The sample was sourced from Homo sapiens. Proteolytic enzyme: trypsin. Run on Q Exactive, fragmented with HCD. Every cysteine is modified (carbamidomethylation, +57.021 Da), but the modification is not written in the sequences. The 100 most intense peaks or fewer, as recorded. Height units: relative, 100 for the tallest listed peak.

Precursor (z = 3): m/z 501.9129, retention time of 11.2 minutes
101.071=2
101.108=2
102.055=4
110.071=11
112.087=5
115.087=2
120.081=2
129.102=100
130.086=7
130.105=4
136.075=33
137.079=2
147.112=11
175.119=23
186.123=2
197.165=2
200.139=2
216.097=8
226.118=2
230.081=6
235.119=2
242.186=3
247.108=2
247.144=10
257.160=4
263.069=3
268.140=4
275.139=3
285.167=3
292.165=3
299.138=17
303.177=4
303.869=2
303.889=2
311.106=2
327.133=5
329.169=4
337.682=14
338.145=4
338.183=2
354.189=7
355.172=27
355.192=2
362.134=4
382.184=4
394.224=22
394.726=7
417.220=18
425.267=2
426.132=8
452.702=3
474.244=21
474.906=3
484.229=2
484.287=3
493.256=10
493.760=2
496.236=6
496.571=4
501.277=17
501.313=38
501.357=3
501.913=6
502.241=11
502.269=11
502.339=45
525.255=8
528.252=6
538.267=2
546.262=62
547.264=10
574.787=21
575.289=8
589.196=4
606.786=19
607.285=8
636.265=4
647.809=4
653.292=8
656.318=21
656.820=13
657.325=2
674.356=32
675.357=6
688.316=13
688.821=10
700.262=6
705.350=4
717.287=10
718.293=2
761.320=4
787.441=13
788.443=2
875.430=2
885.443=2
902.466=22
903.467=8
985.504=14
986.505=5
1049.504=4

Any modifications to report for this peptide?
Yes, it has oxidation on M4.

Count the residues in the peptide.
Number of residues: 11.

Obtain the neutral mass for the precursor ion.
Take the m/z, subtract 1.00728, multiply what remains by 3, and you get 1502.717 Da.

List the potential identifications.
- KYYM(ox)DLKENQR | very high, 99%

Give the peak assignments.
  101.071 imm(Q)
  101.108 a1+
  102.055 imm(E)
  112.087 imm(R-NH3)
  136.075 imm(Y)
  137.079 imm(Y) isotope
  175.119 y1+
  242.186 LK internal
  263.069 M(ox)D internal
  275.139 b2-NH3+
  285.167 y2-H2O+
  292.165 b2+
  299.138 YY-CO internal
  303.177 y2+
  311.106 YM(ox) internal
  327.133 YY internal
  329.169 y5-NH3++
  337.682 y5++
  338.183 y5++ isotope
  394.224 y6++
  394.726 y6++ isotope
  417.220 y3+
  426.132 YM(ox)D internal
  493.256 y8-CH4SO++
  493.760 y8-CH4SO++ isotope
  496.236 p-NH3+++
  496.571 p-NH3+++ isotope
  501.913 p+++
  525.255 y8++
  528.252 y4-H2O+
  538.267 b4-CH4SO+
  546.262 y4+
  547.264 y4+ isotope
  574.787 y9-CH4SO++
  575.289 y9-CH4SO++ isotope
  589.196 YYM(ox)D internal
  606.786 y9++
  607.285 y9++ isotope
  653.292 b5-CH4SO+
  656.318 y10-CH4SO++
  656.820 y10-CH4SO++ isotope
  657.325 y10-CH4SO++ 2nd isotope
  674.356 y5+
  675.357 y5+ isotope
  688.316 y10++
  688.821 y10++ isotope
  700.262 b5-NH3+
  717.287 b5+
  718.293 b5+ isotope
  787.441 y6+
  788.443 y6+ isotope
  885.443 y7-NH3+
  902.466 y7+
  903.467 y7+ isotope
  985.504 y8-CH4SO+
  986.505 y8-CH4SO+ isotope
  1049.504 y8+

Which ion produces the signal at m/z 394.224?
The ion observed at m/z 394.224 is y6++. It represents the last 6 residues (LKENQR), charge 2+.

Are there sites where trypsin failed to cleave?
Count: 2. Location: after K1 and K7.

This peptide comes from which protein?
Transcriptional activator protein Pur-alpha (PURA, Q00577), residues 154 to 164.

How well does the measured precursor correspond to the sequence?
The computed m/z is 501.9135; the error is therefore -1.3 ppm.